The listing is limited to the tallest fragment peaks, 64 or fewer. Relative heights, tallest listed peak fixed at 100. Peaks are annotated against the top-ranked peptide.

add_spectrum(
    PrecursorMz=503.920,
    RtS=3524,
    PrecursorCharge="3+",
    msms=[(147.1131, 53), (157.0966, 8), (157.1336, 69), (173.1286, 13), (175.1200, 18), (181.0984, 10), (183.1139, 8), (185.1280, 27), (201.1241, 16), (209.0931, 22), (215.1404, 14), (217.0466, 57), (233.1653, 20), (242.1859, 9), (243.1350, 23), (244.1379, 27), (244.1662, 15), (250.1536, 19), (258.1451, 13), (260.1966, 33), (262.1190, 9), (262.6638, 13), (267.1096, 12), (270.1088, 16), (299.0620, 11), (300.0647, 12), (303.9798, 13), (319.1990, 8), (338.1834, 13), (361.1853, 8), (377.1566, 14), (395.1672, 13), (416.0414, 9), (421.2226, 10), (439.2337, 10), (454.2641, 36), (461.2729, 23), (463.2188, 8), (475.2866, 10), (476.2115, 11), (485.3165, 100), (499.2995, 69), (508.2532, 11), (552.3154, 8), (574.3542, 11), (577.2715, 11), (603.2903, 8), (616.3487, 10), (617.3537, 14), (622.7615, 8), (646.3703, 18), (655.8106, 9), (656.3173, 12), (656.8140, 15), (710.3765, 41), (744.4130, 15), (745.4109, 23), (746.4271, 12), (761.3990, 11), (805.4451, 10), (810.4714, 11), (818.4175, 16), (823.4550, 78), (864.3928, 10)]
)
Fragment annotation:
* 175.1200 = y(1) +R
* 499.2995 = y(4) +PNL
* 250.1536 = y(4)++
* 646.3703 = y(5) +F
* 761.3990 = y(6) +D
* 818.4175 = y(7) +G
* 267.1096 = b(2) +EH
* 395.1672 = b(3) +Q
* 508.2532 = b(4) +I
* 864.3928 = b(8)
* 377.1566 = b(3)-H2O
* 577.2715 = b(5)-H2O
Candidates, best first:
#1 EHQISPGDFPNLR: confident
Mods: none | Monoisotopic mass: 1508.7372 Da | Explained intensity: 18% | Bond coverage: 8 of 12 | Stretches of unproven order: E1-H2, S5-P6, P10-L12

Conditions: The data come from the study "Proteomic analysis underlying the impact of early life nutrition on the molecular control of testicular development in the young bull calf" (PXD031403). The sample was taken from Bos taurus. Experimental condition: material: testes parenchyma. Enzyme: trypsin. Which instrument and fragmentation? Q Exactive and HCD.